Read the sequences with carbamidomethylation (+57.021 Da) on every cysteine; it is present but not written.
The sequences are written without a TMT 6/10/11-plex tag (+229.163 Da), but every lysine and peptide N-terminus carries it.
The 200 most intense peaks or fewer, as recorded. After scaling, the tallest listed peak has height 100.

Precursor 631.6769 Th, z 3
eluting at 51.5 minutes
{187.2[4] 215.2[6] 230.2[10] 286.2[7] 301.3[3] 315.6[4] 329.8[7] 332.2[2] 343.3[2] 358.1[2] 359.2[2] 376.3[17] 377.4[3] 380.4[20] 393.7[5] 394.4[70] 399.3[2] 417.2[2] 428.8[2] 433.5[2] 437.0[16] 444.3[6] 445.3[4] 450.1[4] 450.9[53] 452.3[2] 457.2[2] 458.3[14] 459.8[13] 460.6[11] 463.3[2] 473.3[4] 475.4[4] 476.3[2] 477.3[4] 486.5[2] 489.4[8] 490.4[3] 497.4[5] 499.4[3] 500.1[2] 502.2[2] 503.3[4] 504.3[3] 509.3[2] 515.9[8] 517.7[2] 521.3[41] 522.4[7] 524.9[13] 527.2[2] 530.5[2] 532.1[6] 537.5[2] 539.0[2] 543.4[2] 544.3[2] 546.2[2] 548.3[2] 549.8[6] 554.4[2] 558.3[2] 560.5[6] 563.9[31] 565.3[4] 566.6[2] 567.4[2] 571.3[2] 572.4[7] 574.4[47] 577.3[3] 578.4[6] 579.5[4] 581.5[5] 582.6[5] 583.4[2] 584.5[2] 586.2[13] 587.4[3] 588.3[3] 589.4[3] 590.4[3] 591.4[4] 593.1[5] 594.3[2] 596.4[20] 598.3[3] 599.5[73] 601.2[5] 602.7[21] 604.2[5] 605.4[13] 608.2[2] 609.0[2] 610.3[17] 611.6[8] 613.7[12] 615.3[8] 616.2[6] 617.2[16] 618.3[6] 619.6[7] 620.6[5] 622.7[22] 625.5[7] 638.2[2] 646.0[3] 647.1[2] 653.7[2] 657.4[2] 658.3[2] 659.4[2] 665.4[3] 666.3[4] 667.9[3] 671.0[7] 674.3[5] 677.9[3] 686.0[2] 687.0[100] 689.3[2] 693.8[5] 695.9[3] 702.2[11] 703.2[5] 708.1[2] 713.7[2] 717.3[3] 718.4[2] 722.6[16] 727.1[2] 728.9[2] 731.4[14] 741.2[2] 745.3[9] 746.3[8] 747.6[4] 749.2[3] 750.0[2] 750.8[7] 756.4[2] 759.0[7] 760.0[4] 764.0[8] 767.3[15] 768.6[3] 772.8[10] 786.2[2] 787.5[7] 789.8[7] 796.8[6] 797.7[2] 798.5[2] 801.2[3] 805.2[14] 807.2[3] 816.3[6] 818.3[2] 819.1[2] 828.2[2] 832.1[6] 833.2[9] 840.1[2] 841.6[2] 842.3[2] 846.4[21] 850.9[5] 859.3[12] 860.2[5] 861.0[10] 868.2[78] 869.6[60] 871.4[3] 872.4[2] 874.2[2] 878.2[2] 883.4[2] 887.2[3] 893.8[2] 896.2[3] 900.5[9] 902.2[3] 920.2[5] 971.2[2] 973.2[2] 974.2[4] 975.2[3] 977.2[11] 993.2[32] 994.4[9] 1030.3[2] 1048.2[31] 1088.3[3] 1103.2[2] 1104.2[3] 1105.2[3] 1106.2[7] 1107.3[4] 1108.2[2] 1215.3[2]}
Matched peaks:
* 521.3 = y(5)
* 767.3 = y(7) +MD
* 993.2 = y(9) +PE
* 301.3 = b(1) +A
* 787.5 = b(3) +KE
* 394.4 = b(3) 2+
* 900.5 = b(4) +L
* 450.9 = b(4) 2+
* 563.9 = b(6) 2+ +PE
* 687.0 = b(8) 2+ +MD
* 722.6 = b(9) 2+ +A
* 772.8 = b(10) 2+ +T
* 522.4 = y(5) iso1
* 994.4 = y(9) iso1
Best hit: AKELPEMDATSSR
Certainty: almost certain, 99%
Elemental formula: C74[13C]8H139N19[15N]2O27S
Explained intensity: 25%
Backbone bonds with an ion: 7 of 12
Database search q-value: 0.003
Order not fixed by the main ion series: K2-E3, P5-E6, M7-D8, S11-R13

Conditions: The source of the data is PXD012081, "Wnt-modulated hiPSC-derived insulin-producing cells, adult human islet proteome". Organism: Homo sapiens. Proteins were subjected to digestion with trypsin. Setup: Orbitrap Fusion, CID. MS2 resolution: low (0.5 m/z tolerance).